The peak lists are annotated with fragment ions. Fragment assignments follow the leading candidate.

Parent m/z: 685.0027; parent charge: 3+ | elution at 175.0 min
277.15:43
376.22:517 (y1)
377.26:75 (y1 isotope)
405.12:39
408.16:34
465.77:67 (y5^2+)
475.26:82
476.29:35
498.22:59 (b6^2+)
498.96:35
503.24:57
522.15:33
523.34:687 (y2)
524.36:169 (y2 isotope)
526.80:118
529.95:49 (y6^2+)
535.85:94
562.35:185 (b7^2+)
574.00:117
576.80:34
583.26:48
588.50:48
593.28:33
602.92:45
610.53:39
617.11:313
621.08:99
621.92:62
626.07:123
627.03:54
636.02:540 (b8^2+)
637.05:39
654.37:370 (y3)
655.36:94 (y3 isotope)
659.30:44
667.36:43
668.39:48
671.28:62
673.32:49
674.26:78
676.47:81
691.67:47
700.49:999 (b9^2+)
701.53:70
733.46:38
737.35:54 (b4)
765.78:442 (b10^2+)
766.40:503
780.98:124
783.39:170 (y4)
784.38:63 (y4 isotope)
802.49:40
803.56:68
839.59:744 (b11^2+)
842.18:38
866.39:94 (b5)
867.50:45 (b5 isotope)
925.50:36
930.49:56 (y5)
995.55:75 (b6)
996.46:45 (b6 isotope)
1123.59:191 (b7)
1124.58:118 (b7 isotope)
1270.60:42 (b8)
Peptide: [+229.1629]-TENYEEQFEMFK[+229.1629]
Confidence in the match: confident, 99%
Not ruled out: -
Mods: a TMT 6/10/11-plex tag on the N-terminus and a TMT 6/10/11-plex tag on K12
Chemical formula: C87[13C]8H139N17[15N]2O29S
Calculated monoisotopic mass: 2051.9916 Da
Precursor mass error: -2.6 ppm
Cleavages seen: 8 of 11
Protein: Complement component C9 (C9, Q62930)
Measured neutral mass: 2051.986 Da

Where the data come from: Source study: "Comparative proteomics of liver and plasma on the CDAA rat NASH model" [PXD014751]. Sampled organism(s): Rattus norvegicus. Conditions of this sample: strain: Han Wistar (RjHan:WI); time: 12 weeks on diet; diet: CDAA and CSAA animals mixed in one TMT plex. Protein cleavage by trypsin. MS/MS on Orbitrap Fusion Lumos, fragmentation by CID. Expect fragment mass errors of up to 0.5 m/z.